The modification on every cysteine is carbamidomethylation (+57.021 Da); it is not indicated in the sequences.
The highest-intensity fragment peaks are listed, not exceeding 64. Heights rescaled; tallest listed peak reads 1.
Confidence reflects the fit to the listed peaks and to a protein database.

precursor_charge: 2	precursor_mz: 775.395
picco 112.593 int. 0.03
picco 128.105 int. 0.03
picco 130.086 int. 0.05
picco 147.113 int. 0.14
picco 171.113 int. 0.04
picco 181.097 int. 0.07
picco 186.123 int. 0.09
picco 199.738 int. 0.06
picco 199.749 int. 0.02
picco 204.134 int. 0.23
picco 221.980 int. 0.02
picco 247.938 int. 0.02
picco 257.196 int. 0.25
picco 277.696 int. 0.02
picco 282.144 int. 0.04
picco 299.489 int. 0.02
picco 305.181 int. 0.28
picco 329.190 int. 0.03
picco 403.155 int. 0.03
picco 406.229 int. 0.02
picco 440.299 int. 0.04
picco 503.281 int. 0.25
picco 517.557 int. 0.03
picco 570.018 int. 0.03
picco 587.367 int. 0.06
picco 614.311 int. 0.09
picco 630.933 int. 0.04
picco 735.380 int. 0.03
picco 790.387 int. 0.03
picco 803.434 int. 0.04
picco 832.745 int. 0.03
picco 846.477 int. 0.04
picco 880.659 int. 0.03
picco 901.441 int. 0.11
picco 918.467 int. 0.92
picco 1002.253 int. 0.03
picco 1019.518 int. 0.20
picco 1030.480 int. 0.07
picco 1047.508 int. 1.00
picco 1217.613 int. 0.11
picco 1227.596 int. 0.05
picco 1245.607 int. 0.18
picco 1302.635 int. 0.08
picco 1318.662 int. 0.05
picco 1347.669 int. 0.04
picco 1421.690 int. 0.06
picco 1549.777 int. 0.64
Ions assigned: {"y_1+ +K": 147.113, "y_2+ +G": 204.134, "y_3+ +T": 305.181, "y_4+ +T": 406.229, "y_5+ +P": 503.281, "b_4+": 440.299, "b_5+ +F": 587.367, "b_7+ +SE": 803.434, "b_8+ +D": 918.467, "b_9+ +E": 1047.508, "b_11+ +PT": 1245.607, "y_1-NH3+": 130.086, "y_2-H2O+": 186.123, "y_6-H2O+": 614.311, "b_8-NH3+": 901.441, "b_9-NH3+": 1030.480, "b_11-H2O+": 1227.596, "a_9+": 1019.518, "a_11+": 1217.613, "prec+": 1549.777, "IG internal": 171.113}
Proposed sequence: RIGIFSEDEPTTGK
Match probability: 0.99
Not ruled out: none in contention
PTMs: none | Chemical formula: C67H108N18O24 | Calculated mass: 1548.7784 Da | Explained intensity: 80% | Bond coverage: 9 of 13

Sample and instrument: Organism(s): Schistosoma mansoni. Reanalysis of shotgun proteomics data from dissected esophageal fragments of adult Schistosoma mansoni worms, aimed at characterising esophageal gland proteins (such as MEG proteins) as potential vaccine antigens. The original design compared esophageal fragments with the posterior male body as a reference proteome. The sample: material: esophageal fragment of adult worm; time: adult, 45 days after mouse infection. Proteolysis was carried out with trypsin. Spectra from Q Exactive HF.